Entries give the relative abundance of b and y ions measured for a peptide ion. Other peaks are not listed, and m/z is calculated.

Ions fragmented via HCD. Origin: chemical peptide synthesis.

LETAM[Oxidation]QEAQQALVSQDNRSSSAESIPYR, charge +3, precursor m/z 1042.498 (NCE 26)
175.119(555) [y1]
243.134(3335) [b2]
344.182(2267) [b3]
415.219(990) [b4]
435.235(2144) [y3]
548.319(318) [y4]
562.254(1106) [b5]
626.818(221) [y11++]
635.351(835) [y5]
683.839(2263) [y12++]
690.313(1060) [b6]
741.353(922) [y13++]
764.394(216) [y6]
805.382(1218) [y14++]
819.355(1218) [b7]
848.898(10000) [y15++]
890.392(945) [b8]
898.432(4358) [y16++]
954.974(3374) [y17++]
990.493(3516) [y18++]
1009.495(616) [y9]
1015.484(1356) [b18++]
1018.451(871) [b9]
1054.522(2703) [y19++]
1096.527(410) [y10]
1118.551(3621) [y20++]
1146.510(997) [b10]
1154.070(5884) [y21++]
1217.547(643) [b11]
1218.591(3909) [y22++]
1282.620(2786) [y23++]
1330.631(314) [b12]
1356.138(1306) [y24++]
1366.671(299) [y12]
1391.657(495) [y25++]
1429.699(406) [b13]
1442.181(583) [y26++]

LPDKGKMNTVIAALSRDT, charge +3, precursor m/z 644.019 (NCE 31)
120.066(397) [y1]
211.144(1013) [b2]
235.092(33) [y2]
296.158(123) [y5++]
326.171(516) [b3]
331.677(117) [y6++]
367.196(122) [y7++]
391.194(453) [y3]
423.738(532) [y8++]
442.737(384) [b8++]
454.266(403) [b4]
478.226(2842) [y4]
493.260(1581) [b9++]
511.287(430) [b5]
542.795(5947) [b10++]
591.310(3679) [y5]
599.337(2057) [b11++]
634.855(1176) [b12++]
639.382(222) [b6]
662.347(6396) [y6]
670.374(697) [b13++]
710.385(144) [y13++]
726.916(196) [b14++]
733.384(10000) [y7]
738.896(416) [y14++]
770.423(228) [b7]
770.432(228) [b15++]
802.943(588) [y15++]
846.468(8096) [y8]
848.482(818) [b16++]
860.457(777) [y16++]
884.466(288) [b8]
905.996(71) [b17++]
908.983(758) [y17++]
945.536(850) [y9]
985.514(306) [b9]
1046.584(224) [y10]
1084.582(876) [b10]
1160.627(117) [y11]
1197.666(81) [b11]
1291.667(79) [y12]
1476.784(45) [y14]

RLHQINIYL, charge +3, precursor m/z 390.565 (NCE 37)
132.102(5132) [y1]
204.129(820) [b3++]
268.159(10000) [b4++]
270.192(906) [b2]
324.701(1820) [b5++]
381.722(3120) [b6++]
407.251(7280) [b3]
408.249(1193) [y3]
535.310(6436) [b4]
648.394(1049) [b5]
762.437(4546) [b6]
763.435(1284) [y6]

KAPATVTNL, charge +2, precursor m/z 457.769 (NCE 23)
132.102(5503) [y1]
200.139(2686) [b2]
246.145(6187) [y2]
284.676(768) [b6++]
297.192(203) [b3]
335.200(2101) [b7++]
347.193(3218) [y3]
368.229(1082) [b4]
446.261(795) [y4]
469.277(3611) [b5]
568.345(10000) [b6]
669.393(7285) [b7]
715.398(2474) [y7]
783.436(8589) [b8]
786.436(1136) [y8]

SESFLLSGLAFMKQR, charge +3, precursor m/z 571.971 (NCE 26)
175.119(394) [y1]
217.082(3689) [b2]
303.178(196) [y2]
304.114(758) [b3]
355.194(112) [y5++]
390.713(139) [y6++]
431.272(134) [y3]
475.766(799) [y8++]
519.282(2659) [y9++]
562.313(462) [y4]
575.824(4946) [y10++]
632.366(3904) [y11++]
705.900(2778) [y12++]
709.381(653) [y5]
749.416(10000) [y13++]
780.419(918) [y6]
813.937(168) [y14++]
893.503(133) [y7]
950.524(458) [y8]
1037.556(894) [y9]
1150.640(133) [y10]

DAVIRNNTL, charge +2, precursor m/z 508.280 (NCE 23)
132.102(2627) [y1]
187.071(4355) [b2]
233.150(1426) [y2]
286.140(5068) [b3]
392.209(912) [b7++]
415.248(2467) [y7++]
442.733(6367) [b8++]
555.325(854) [b5]
617.337(3921) [y5]
669.368(750) [b6]
730.421(10000) [y6]
783.411(2737) [b7]
829.489(3586) [y7]
884.458(3489) [b8]

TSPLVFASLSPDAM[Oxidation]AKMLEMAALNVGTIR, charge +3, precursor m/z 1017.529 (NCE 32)
175.119(4561) [y1]
189.087(1110) [b2]
286.140(1813) [b3]
288.203(984) [y2]
389.251(1403) [y3]
399.224(8560) [b4]
446.272(3857) [y4]
498.292(5005) [b5]
545.341(2323) [y5]
645.361(1307) [b6]
659.383(4866) [y6]
716.398(1381) [b7]
772.468(3555) [y7]
773.926(737) [y14++]
803.430(660) [b8]
843.505(6279) [y8]
882.962(1145) [y16++]
914.542(5181) [y9]
918.481(2671) [y17++]
1024.521(10000) [y19++]
1045.582(5342) [y10]
1068.036(9385) [y20++]
1124.578(2444) [y21++]
1168.095(6021) [y22++]
1174.625(8389) [y11]
1203.613(7402) [y23++]
1277.147(9224) [y24++]
1287.709(4993) [y12]
1326.682(2539) [y25++]
1331.668(883) [b26++]
1418.749(4873) [y13]
1546.844(2678) [y14]
1617.881(1547) [y15]

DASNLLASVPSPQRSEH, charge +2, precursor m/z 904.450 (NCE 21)
156.077(1930) [y1]
285.119(270) [y2]
372.151(296) [y3]
388.146(183) [b4]
501.230(1686) [b5]
614.314(1185) [b6]
654.339(484) [y12++]
685.352(941) [b7]
710.881(282) [y13++]
753.364(881) [y6]
767.902(383) [y14++]
772.384(452) [b8]
811.418(613) [y15++]
840.396(414) [y7]
846.937(1785) [y16++]
871.452(626) [b9]
937.449(10000) [y8]
1036.517(1060) [y9]
1123.549(1805) [y10]
1194.586(1643) [y11]
1307.670(556) [y12]

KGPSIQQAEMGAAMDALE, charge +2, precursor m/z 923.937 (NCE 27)
148.060(1142) [y1]
186.124(329) [b2]
261.145(3914) [y2]
332.182(697) [y3]
370.208(173) [b4]
447.209(604) [y4]
470.248(448) [b9++]
483.293(1611) [b5]
535.769(1052) [b10++]
564.279(4592) [b11++]
578.249(848) [y5]
599.798(8506) [b12++]
611.351(1593) [b6]
635.316(9067) [b13++]
649.286(647) [y6]
700.837(1172) [b14++]
739.410(1414) [b7]
758.350(10000) [b15++]
793.869(5493) [b16++]
810.447(1809) [b8]
850.411(1163) [b17++]
908.385(419) [y9]
939.489(3247) [b9]
1037.428(287) [y10]
1070.530(3511) [b10]
1127.551(1475) [b11]
1198.589(3015) [b12]
1269.626(3003) [b13]
1400.666(785) [b14]

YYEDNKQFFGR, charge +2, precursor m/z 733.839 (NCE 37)
175.119(3196) [y1]
232.140(3765) [y2]
327.134(3594) [b2]
379.209(4526) [y3]
391.719(446) [y6++]
448.741(898) [y7++]
456.177(399) [b3]
506.254(708) [y8++]
526.277(10000) [y4]
544.738(193) [b8++]
570.775(842) [y9++]
652.307(1236) [y10++]
654.336(9048) [y5]
685.246(75) [b5]
782.431(4158) [y6]
813.341(98) [b6]
896.474(7144) [y7]
941.400(324) [b7]
1011.501(5972) [y8]
1088.468(94) [b8]
1140.543(8032) [y9]
1303.607(1577) [y10]

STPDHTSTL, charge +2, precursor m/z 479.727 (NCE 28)
132.102(1300) [y1]
189.087(4622) [b2]
233.150(1005) [y2]
269.616(98) [b5++]
320.140(468) [b6++]
320.182(63) [y3]
385.688(7031) [y7++]
414.180(67) [b8++]
421.229(86) [y4]
436.211(250) [y8++]
538.226(999) [b5]
558.288(748) [y5]
639.273(1713) [b6]
673.315(345) [y6]
726.305(225) [b7]
770.368(10000) [y7]
827.353(355) [b8]
871.416(42) [y8]